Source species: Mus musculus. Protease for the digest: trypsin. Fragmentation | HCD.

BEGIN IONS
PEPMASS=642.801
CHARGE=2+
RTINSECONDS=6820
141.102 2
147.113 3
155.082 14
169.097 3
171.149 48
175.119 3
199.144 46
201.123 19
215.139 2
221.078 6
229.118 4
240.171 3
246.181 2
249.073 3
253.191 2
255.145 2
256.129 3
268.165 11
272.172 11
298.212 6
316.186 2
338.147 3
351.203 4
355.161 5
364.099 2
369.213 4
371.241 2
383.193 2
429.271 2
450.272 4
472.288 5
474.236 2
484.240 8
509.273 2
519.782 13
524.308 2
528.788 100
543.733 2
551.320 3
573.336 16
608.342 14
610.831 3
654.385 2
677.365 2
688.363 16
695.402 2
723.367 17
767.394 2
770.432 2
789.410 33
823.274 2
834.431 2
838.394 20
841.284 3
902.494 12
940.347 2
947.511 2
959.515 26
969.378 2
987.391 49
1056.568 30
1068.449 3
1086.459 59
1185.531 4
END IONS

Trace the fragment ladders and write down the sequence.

The uncharged mass of the precursor at m/z 642.801 (2+) is 1283.587 Da.

Beginning at water plus a proton (19.018), read the y ions from the C-terminus:
y1 147.113: +128.095 = K
y2 246.181: +99.068 = V
y4 450.272: +204.091 = tentatively F + G, order unknown
y5 551.320: +101.048 = T
y6 608.342: +57.022 = G
y7 723.367: +115.025 = tentatively D
y8 838.394: +115.027 = D
y9 987.391: +148.997 = C(+45.99)
y10 1086.459: +99.068 = V
y11 1185.531: +99.072 = V
From the end of the y ladder to the whole peptide (MH+): 99.06 = V

From the N-terminus, the b series, with one proton (1.007) as its origin:
b2 199.144: +198.137 = tentatively V + V
b3 298.212: +99.068 = V

These steps get as far as VVVC(+45.99)D[gap 115.025]GT[gap 204.091]VK, leaving the gaps open.

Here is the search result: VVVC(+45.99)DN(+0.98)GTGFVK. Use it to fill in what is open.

Gap 115.025 -> N(+0.98) (115.027)
Gap 204.091 -> GF (204.090)
Total: 1283.589 Da calculated, 1283.587 Da from the precursor.

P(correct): 99%
Marked peaks:
147.113	y1
171.149	a2
199.144	b2
221.078	internal VC(+45.99)-CO
246.181	y2
249.073	internal VC(+45.99)
298.212	b3
364.099	internal VC(+45.99)D
450.272	y4
543.733	y10^2
551.320	y5
608.342	y6
723.367	y7
838.394	y8
969.378	y9-H2O
987.391	y9
1068.449	y10-H2O
1086.459	y10
1185.531	y11